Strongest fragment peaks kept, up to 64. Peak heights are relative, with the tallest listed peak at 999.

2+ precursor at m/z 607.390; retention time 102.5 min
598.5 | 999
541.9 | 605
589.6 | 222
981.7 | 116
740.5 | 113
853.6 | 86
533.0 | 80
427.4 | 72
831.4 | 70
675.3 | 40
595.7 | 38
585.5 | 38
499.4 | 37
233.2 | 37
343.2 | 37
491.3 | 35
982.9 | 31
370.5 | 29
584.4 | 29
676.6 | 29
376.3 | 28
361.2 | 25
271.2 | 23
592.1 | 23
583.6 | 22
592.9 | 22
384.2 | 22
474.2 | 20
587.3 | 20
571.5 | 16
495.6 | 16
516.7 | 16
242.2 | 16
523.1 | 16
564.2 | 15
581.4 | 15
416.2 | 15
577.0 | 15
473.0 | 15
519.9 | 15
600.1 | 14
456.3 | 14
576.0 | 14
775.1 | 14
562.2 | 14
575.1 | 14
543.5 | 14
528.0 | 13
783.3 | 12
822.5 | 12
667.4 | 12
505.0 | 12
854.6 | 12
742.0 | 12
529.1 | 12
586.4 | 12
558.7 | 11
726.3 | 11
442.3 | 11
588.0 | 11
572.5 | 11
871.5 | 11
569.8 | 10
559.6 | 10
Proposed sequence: (tmt)-LVGIQIQTL
Estimated confidence: almost certain
Modifications: a TMT 6/10/11-plex tag on the N-terminus
Protein match: Transcobalamin-1 (TCN1, P20061)
Location: 63-71
Taxon: Homo sapiens
Residues the ladder does not order: L1-G3, I4-Q5, T8-L9
Annotation: precursor-H2O²⁺ (598.5), b7 (981.7), b5 (740.5), b6 (853.6), y5-NH3 (585.5), b3 (499.4), y2 (233.2), b7+i (982.9), y3 (361.2), y4 (474.2), y5-NH3+i (586.4)

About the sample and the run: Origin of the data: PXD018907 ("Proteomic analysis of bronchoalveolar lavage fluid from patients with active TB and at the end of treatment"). Species of origin: Homo sapiens. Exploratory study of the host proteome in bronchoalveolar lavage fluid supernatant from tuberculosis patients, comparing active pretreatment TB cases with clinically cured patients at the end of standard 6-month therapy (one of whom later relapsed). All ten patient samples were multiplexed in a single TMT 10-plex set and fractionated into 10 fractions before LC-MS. Experimental condition: material: bronchoalveolar lavage fluid supernatant; mixed groups: active TB pretreatment and end of treatment in one TMT set; extract: albumin and IgG depleted, C18 StageTip fractionated peptides; fraction: fraction 7. Digestion protease: trypsin. The mass spectrometer used was Orbitrap Fusion Lumos, with CID as the fragmentation method. Expect fragment mass errors of up to 0.5 m/z.